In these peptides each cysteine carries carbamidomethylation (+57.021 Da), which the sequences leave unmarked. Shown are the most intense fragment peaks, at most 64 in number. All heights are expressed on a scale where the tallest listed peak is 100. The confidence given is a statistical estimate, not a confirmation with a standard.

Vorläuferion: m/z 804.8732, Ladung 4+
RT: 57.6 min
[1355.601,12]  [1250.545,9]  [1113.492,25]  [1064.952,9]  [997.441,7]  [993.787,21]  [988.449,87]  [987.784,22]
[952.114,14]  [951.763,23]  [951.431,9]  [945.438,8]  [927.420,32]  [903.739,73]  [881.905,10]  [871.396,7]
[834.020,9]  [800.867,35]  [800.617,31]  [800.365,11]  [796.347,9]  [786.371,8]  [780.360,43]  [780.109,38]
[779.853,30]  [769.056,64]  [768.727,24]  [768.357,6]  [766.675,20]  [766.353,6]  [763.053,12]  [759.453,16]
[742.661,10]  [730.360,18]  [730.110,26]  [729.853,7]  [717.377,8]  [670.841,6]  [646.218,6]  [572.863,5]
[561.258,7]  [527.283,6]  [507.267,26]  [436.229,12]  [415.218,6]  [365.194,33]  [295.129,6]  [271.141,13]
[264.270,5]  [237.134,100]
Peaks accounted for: y7²⁺ 415.218; y18²⁺ 1064.952; y19²⁺ +P 1113.492; y19³⁺ 742.661; y20³⁺ +A 766.353; y23³⁺ +LSD 871.396; y24³⁺ +P 903.739; y25³⁺ +A 927.420; y27³⁺ +QA 993.787; y28⁴⁺ +H 779.853; b2 +VH 237.134; b3 +Q 365.194; b4 +A 436.229; b5 +A 507.267; b22³⁺ 796.347; y13-H2O²⁺ 768.357; p-NH3⁴⁺ 800.365; int QAA 271.141; y28⁴⁺+i 780.109; y28⁴⁺+2i 780.360; p-NH3⁴⁺+i 800.617; p-NH3⁴⁺+2i 800.867
ID: VHQAAPLSDAPHDDAHGNFQYDHEAFLGR isolated at M+1
Reliability: 90%
Theoretical neutral mass: 3214.4605 Da
Intensity explained: 56%
Cleavages seen: 10 of 28
From protein: Reticulocalbin-3 (RCN3, Q96D15)
Protein positions: 34-62
Taxon: Homo sapiens
Measured neutral mass: 3215.464 Da (M+1 peak)

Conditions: The biological material was derived from Homo sapiens. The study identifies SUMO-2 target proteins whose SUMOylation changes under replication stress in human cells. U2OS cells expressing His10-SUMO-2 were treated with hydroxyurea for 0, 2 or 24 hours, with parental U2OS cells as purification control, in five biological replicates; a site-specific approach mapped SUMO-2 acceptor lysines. Sample conditions: strain: U2OS; extract: His10-SUMO-2 conjugate purification (denaturing). Peptides were produced with trypsin as the protease. The spectra were recorded with HCD fragmentation.